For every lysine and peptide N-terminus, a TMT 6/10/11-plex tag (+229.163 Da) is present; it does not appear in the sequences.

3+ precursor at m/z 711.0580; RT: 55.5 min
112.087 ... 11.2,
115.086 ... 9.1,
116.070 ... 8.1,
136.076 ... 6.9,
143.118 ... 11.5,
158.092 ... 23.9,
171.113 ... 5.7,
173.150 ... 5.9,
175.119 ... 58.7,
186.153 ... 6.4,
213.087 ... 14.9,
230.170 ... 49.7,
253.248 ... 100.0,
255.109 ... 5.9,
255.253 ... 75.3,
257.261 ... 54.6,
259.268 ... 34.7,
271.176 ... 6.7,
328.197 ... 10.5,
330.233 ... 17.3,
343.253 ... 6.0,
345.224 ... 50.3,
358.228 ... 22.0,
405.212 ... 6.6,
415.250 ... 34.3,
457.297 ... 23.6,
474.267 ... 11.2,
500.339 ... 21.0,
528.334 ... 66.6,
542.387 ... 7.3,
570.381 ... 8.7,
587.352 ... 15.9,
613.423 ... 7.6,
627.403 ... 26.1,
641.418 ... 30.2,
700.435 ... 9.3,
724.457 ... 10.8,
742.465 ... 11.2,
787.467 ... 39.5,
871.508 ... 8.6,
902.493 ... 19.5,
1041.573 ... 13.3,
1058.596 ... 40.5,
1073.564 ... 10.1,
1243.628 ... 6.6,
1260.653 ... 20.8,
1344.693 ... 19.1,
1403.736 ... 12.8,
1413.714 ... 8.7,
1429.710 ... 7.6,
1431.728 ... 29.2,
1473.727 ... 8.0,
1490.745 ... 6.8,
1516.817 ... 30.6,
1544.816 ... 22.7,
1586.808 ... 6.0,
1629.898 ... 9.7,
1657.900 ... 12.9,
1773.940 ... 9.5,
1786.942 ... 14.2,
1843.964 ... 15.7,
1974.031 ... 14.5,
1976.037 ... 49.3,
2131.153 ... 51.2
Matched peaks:
ion	m/z
y1+ +R	175.119
y3+ +GL	345.224
y4+ +E	474.267
y5+ +I	587.352
y6+ +I	700.435
y7+ +S	787.467
y8+ +D	902.493
y9+ +R	1058.596
y11+ +SD	1260.653
y13+ +TE	1490.745
y16+ +GLI	1773.940
b1+ +Q	358.228
b2+ +G	415.250
b3+ +L	528.334
b4+ +I	641.418
b5+ +T	742.465
b6+ +E	871.508
b8+ +SD	1073.564
b10+ +RD	1344.693
b11+ +S	1431.728
b12+ +I	1544.816
b13+ +I	1657.900
b14+ +E	1786.942
b15+ +G	1843.964
y1-NH3+	158.092
y2-NH3+	271.176
y3-NH3+	328.197
y9-NH3+	1041.573
y11-NH3+	1243.628
y13-NH3+	1473.727
y14-NH3+	1586.808
b5-H2O+	724.457
b11-H2O+	1413.714
a1+	330.233
a3+	500.339
a4+	613.423
a11+	1403.736
a12+	1516.817
a13+	1629.898
parent+	2131.153
internal GL-CO	143.118
internal GL	171.113
imm R-NH3	112.087
cleaved tag	230.170
Top candidate: QGLITESDRDSIIEGLR (0.99)
Modifications: only the fixed ones | Theoretical neutral mass: 2130.1484 Da | Error: +1.8 ppm | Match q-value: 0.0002 | Species: Pisum sativum | Observed mass: 2130.152 Da

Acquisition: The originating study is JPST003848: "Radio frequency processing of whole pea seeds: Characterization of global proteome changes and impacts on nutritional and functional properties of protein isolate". The material is from Lathyrus oleraceus subsp. oleraceus. Conditions of this sample: material: seed protein isolate. Proteins were subjected to digestion with trypsin. Acquisition instrument: Q Exactive.